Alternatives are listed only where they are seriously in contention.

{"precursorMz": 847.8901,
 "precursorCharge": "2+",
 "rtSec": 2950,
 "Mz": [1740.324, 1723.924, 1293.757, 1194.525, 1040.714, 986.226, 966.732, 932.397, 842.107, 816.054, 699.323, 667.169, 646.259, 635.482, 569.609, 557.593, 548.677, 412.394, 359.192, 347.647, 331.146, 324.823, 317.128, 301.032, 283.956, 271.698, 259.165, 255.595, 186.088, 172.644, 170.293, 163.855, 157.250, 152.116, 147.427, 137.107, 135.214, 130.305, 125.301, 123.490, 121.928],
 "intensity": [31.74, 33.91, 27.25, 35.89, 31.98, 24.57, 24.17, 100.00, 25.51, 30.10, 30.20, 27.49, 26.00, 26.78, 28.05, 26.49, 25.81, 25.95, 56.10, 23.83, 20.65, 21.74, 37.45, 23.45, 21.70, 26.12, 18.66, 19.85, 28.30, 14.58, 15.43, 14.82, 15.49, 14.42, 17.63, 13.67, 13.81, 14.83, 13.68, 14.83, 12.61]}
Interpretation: ANMAIYVGQTGDDPDK
How sure: probable
PTMs: none; Calculated mass: 1693.7618 Da; Precursor error: +2.3 ppm; Share of listed intensity explained: 24%; Backbone bonds with an ion: 5 of 15; Taxon: Candidatus Thiodictyon; Observed mass: 1693.766 Da; Order not fixed by the main ion series: A1-N2, A4-I5, Y6-V7, G8-D13, P14-K16
Annotation: 186.088 = b2; 317.128 = b3; 359.192 = y3; 932.397 = y9; 1194.525 = y11

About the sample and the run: The material is from Candidatus Thiodictyon syntrophicum str. Cad16. Recorded for this sample: strain: Cad16T; genome: GCA_002813775.1; material: cells from in situ dialysis bag culture; medium: autotrophic Pfennig's medium II; setting: Lake Cadagno chemocline, in situ. Digestion of the proteins employed trypsin. MS2 spectra: HCD, acquired on Q Exactive.